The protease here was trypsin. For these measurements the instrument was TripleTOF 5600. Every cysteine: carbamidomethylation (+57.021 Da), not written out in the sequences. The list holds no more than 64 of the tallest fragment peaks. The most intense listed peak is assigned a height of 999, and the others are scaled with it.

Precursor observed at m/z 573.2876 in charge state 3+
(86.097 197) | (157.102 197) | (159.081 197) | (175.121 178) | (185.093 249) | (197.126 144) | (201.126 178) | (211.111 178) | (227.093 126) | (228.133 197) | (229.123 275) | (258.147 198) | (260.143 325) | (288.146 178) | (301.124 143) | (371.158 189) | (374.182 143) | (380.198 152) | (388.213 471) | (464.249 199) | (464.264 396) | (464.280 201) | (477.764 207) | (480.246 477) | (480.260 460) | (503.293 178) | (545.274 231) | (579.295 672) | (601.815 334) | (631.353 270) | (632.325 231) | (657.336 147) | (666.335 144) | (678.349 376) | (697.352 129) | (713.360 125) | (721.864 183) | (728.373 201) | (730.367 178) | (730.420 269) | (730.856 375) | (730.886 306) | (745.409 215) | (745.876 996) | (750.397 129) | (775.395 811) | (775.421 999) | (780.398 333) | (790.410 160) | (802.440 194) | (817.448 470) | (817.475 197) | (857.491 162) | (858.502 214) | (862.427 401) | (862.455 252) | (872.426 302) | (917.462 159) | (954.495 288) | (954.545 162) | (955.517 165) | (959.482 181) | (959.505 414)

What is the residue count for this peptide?
15 residues in total.

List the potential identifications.
VQPEFYHSVQGASIR
Probability: 99%

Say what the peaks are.
y13++ (745.876); y8 (817.448); y9 (954.495); y6 (631.353); y7 (730.420); y9++ (477.764); imm. L/I (86.097); b2 (228.133); y1 (175.121); b2-NH3 (211.111); y5 (503.293); y12++ (697.352)